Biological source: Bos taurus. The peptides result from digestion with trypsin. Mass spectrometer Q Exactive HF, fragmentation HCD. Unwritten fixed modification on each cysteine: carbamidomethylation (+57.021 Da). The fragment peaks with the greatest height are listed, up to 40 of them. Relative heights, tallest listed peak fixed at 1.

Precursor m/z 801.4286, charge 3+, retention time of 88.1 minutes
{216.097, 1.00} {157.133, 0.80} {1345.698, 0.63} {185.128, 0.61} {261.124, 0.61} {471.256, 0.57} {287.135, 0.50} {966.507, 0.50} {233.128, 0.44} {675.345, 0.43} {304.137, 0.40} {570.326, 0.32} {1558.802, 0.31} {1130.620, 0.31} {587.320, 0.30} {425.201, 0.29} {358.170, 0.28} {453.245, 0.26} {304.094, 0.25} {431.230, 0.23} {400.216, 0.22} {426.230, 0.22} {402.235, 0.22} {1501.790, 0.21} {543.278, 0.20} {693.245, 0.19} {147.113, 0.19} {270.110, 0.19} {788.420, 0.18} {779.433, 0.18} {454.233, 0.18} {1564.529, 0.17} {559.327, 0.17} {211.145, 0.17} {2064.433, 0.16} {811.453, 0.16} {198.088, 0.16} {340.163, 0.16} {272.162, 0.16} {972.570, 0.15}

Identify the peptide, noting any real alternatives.
ALSQAPYLGGVGSAGTALLHIYDK
How sure: almost certain, 99%

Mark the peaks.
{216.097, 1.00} [internal SQ] {157.133, 0.80} [a2] {1345.698, 0.63} [y13] {185.128, 0.61} [b2] {261.124, 0.61} [internal PY] {471.256, 0.57} [b5] {287.135, 0.50} [internal SQA] {966.507, 0.50} [y19++] {233.128, 0.44} [internal PY-CO] {675.345, 0.43} [y5] {304.137, 0.40} [none] {570.326, 0.32} [none] {1558.802, 0.31} [y16] {1130.620, 0.31} [y10] {587.320, 0.30} [internal PYLGGV] {425.201, 0.29} [y3] {358.170, 0.28} [none] {453.245, 0.26} [b5-H2O] {304.094, 0.25} [none] {431.230, 0.23} [internal PYLG] {400.216, 0.22} [b4] {426.230, 0.22} [none] {402.235, 0.22} [none] {1501.790, 0.21} [b17] {543.278, 0.20} [none] {693.245, 0.19} [none] {147.113, 0.19} [y1] {270.110, 0.19} [none] {788.420, 0.18} [y6] {779.433, 0.18} [none] {454.233, 0.18} [b5-NH3] {1564.529, 0.17} [none] {559.327, 0.17} [none] {211.145, 0.17} [none] {2064.433, 0.16} [none] {811.453, 0.16} [none] {198.088, 0.16} [internal SQ-H2O] {340.163, 0.16} [none] {272.162, 0.16} [b3] {972.570, 0.15} [y8]